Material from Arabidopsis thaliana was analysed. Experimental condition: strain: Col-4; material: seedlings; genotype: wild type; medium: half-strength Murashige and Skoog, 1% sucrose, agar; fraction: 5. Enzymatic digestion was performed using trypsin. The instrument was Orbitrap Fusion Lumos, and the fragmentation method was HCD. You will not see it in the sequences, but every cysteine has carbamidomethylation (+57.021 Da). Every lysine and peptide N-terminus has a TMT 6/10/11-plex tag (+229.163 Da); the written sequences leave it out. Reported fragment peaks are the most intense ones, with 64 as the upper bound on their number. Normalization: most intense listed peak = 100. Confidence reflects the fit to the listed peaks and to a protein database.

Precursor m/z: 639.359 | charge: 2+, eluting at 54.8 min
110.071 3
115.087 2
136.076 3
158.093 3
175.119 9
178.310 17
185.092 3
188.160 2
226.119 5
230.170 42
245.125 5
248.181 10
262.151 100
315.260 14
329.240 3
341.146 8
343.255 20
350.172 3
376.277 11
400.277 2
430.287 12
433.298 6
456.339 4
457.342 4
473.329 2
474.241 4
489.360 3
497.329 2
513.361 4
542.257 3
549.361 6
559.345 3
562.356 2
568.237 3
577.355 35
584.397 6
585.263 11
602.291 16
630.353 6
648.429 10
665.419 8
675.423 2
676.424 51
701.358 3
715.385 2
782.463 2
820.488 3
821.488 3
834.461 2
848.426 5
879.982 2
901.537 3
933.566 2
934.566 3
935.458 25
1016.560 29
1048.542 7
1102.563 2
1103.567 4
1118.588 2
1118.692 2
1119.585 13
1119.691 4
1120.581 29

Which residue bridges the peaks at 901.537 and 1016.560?
Delta = 115.023; match: aspartate (D) (residue mass 115.027).

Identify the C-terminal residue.
Arginine, symbol R.

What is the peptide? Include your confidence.
ISFVPQDSR
P(correct): 0.99

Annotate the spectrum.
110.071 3 n/a
115.087 2 n/a
136.076 3 n/a
158.093 3 y1-NH3
175.119 9 y1
178.310 17 n/a
185.092 3 n/a
188.160 2 n/a
226.119 5 PQ internal
230.170 42 intact tag
245.125 5 y2-NH3
248.181 10 n/a
262.151 100 y2
315.260 14 a1
329.240 3 n/a
341.146 8 PQD internal
343.255 20 b1
350.172 3 n/a
376.277 11 n/a
400.277 2 n/a
430.287 12 b2
433.298 6 n/a
456.339 4 n/a
457.342 4 n/a
473.329 2 n/a
474.241 4 n/a
489.360 3 n/a
497.329 2 n/a
513.361 4 n/a
542.257 3 n/a
549.361 6 a3
559.345 3 b3-H2O
562.356 2 n/a
568.237 3 n/a
577.355 35 b3
584.397 6 n/a
585.263 11 y5-NH3
602.291 16 y5
630.353 6 precursor-H2O(2+)
648.429 10 a4
665.419 8 n/a
675.423 2 n/a
676.424 51 b4
701.358 3 y6
715.385 2 n/a
782.463 2 n/a
820.488 3 n/a
821.488 3 n/a
834.461 2 n/a
848.426 5 y7
879.982 2 n/a
901.537 3 b6
933.566 2 n/a
934.566 3 n/a
935.458 25 y8
1016.560 29 b7
1048.542 7 n/a
1102.563 2 n/a
1103.567 4 n/a
1118.588 2 n/a
1118.692 2 n/a
1119.585 13 n/a
1119.691 4 n/a
1120.581 29 n/a

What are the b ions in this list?
b1, b2, b3, b4, b6 and b7.

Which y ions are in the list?
y1, y2, y5, y6, y7 and y8.